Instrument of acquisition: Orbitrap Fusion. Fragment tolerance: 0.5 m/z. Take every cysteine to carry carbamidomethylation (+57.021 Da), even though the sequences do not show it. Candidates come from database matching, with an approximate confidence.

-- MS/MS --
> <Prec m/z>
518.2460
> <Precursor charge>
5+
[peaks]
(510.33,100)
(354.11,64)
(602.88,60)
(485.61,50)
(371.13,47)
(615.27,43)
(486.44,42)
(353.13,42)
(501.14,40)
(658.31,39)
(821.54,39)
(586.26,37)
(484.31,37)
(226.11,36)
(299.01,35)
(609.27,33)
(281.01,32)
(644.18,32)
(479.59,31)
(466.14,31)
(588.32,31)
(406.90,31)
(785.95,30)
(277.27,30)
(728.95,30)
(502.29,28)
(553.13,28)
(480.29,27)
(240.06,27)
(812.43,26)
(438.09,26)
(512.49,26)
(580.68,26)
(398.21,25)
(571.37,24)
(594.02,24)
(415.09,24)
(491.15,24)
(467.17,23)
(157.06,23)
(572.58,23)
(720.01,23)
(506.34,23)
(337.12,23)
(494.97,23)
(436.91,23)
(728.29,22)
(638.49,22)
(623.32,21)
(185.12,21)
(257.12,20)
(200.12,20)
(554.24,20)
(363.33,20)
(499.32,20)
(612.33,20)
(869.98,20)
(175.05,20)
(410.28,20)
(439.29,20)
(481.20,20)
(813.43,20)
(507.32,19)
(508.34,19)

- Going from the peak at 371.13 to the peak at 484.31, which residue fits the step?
  Difference 113.18, in line with leucine or isoleucine (L/I) (residue mass 113.08).

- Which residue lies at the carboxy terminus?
  Lysine, K.

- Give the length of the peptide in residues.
  Residue count: 23.

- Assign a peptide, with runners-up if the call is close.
  1) QQNLSSSSNADQR(+10)PHDSHSFQAK(+8)	high, 99%

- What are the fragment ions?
  354.11 y3 | 371.13 b3 | 615.27 y16+++ | 353.13 b3-H2O | 501.14 y4 | 658.31 b6 | 821.54 y14++ | 586.26 y15+++ | 484.31 b4 | 226.11 y2 | 644.18 y17+++ | 588.32 y5 | 406.90 y7++ | 785.95 y13++ | 240.06 b2-NH3 | 812.43 y7 | 337.12 y3-NH3 | 728.29 y12++ or b7-NH3 | 257.12 b2 | 363.33 y6++

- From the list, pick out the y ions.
  y2, y3, y4, y5, y6, y7, y13, y14, y15, y16 and y17.